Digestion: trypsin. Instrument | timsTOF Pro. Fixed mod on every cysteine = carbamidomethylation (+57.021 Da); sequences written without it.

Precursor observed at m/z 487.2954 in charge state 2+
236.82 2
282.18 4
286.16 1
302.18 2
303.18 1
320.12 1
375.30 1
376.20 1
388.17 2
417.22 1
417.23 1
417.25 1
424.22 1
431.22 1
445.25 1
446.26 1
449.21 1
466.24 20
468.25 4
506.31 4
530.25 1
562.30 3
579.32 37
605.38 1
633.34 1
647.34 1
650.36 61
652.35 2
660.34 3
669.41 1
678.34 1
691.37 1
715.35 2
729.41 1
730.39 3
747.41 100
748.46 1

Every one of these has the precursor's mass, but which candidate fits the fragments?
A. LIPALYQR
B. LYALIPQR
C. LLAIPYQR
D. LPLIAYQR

It is A, LIPALYQR. The b and y ions that match come to 5 for A, 1 for B, 3 for C and 3 for D.

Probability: 99%
Fragment annotation: {"y2": 303.18, "y3": 466.24, "y4": 579.32, "y5": 650.36, "y6": 747.41, "y4-NH3": 562.30, "y6-NH3": 730.39, "internal IPA": 282.18, "internal PALY": 445.25}